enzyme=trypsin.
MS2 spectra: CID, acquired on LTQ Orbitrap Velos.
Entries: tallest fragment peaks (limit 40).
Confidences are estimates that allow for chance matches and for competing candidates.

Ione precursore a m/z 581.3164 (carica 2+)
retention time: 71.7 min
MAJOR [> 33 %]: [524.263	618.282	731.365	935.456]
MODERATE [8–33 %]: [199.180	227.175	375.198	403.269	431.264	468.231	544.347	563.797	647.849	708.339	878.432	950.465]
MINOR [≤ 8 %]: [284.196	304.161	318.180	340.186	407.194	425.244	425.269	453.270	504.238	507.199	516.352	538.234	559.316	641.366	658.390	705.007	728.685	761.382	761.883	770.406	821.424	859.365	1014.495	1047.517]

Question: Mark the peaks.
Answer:
* 304.161 = y2
* 375.198 = y3
* 504.238 = y4
* 618.282 = y5
* 731.365 = y6
* 878.432 = y7
* 935.456 = y8
* 468.231 = y8++
* 227.175 = b2
* 284.196 = b3
* 431.264 = b4
* 544.347 = b5
* 658.390 = b6
* 641.366 = b6-NH3
* 770.406 = b7-NH3
* 199.180 = a2
* 403.269 = a4
* 516.352 = a5
* 318.180 = internal LGF

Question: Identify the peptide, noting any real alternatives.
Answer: LLGFLNEAER
Match probability: 99%

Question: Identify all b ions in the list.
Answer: b2, b3, b4, b5 and b6.

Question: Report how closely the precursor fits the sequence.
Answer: The error is -0.6 ppm relative to the theoretical m/z of 581.3168.

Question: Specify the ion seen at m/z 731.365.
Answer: Identity of m/z 731.365: y6 - the last 6 residues (LNEAER), charge 1+.

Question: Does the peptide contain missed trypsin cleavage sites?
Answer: None present.